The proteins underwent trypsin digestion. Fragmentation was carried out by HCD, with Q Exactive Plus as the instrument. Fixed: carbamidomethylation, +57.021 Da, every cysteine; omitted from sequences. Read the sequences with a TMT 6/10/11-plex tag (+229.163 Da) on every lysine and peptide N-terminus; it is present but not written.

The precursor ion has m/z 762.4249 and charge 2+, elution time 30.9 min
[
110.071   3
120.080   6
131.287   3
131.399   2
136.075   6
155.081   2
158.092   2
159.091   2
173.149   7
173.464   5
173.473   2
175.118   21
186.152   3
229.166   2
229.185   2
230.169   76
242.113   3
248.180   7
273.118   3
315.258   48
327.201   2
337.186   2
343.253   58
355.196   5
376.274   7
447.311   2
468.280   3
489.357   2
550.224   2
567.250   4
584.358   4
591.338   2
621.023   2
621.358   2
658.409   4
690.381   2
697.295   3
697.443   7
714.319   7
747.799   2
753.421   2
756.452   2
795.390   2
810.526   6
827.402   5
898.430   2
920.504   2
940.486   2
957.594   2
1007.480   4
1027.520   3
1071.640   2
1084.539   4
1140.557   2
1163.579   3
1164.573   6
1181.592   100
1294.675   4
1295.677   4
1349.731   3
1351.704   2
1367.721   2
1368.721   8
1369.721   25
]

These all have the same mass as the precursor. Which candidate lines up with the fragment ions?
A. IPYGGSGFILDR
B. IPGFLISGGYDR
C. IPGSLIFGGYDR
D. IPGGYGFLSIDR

C, which is IPGSLIFGGYDR.

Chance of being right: 0.99
Fragment annotation: y1+ 175.118; y5+ 567.250; y6+ 714.319; y7+ 827.402; y8+ 940.486; y9+ 1027.520; y10+ 1084.539; y11+ 1181.592; b1+ 343.253; b4+ 584.358; b5+ 697.443; b6+ 810.526; b7+ 957.594; b9+ 1071.640; b11+ 1349.731; y1-NH3+ 158.092; y2-NH3+ 273.118; y5-NH3+ 550.224; y6-NH3+ 697.295; y11-H2O+ 1163.579; y11-NH3+ 1164.573; a1+ 315.258; prec-H2O++ 753.421; int PG 155.081; int PGS 242.113; int PGSL 355.196; int PGSLI 468.280; imm(F) 120.080; imm(Y) 136.075; cleaved tag 230.169